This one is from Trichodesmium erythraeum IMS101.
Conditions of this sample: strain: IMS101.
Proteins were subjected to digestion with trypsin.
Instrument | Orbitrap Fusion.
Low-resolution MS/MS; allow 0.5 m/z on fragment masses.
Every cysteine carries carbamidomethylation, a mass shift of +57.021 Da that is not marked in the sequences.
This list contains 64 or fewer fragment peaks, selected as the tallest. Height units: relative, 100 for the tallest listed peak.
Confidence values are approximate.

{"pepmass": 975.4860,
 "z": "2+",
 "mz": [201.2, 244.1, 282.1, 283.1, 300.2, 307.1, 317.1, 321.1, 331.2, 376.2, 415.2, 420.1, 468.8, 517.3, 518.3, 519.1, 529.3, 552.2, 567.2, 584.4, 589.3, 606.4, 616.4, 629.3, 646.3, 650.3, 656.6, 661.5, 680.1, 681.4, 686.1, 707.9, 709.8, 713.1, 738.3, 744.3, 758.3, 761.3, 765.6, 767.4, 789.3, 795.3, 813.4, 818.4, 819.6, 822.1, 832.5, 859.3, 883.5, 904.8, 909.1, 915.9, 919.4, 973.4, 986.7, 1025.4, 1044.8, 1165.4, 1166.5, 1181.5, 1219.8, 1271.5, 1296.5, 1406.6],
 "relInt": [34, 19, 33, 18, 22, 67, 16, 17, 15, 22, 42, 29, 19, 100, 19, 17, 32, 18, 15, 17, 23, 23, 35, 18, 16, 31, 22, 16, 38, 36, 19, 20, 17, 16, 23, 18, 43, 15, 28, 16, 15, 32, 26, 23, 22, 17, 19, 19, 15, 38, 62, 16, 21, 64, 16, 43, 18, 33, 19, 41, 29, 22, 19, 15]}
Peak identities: 307.1 -> y(2) +CK; 420.1 -> y(3) +L; 517.3 -> y(4) +P; 680.1 -> y(5) +Y; 795.3 -> y(6) +D; 1165.4 -> y(10); 201.2 -> b(2) +IS; 300.2 -> b(3) +V; 282.1 -> b(3)-H2O; 767.4 -> b(7)-H2O; 518.3 -> y(4) M+1; 1166.5 -> y(10) M+1
ID: ISVIDKEGNQADYPLCK
Confidence: very strong, 99%
Modifications: only the fixed ones; Elemental formula: C84H136N22O29S; Monoisotopic mass: 1948.9564 Da; Bonds covered: 8 of 16; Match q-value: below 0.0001; From protein: DNA-directed RNA polymerase subunit beta (rpoB, Q110H1); Organism: Trichodesmium erythraeum; Residues whose order the peaks leave open: I1-S2, I4-E7, G8-A11, C16-K17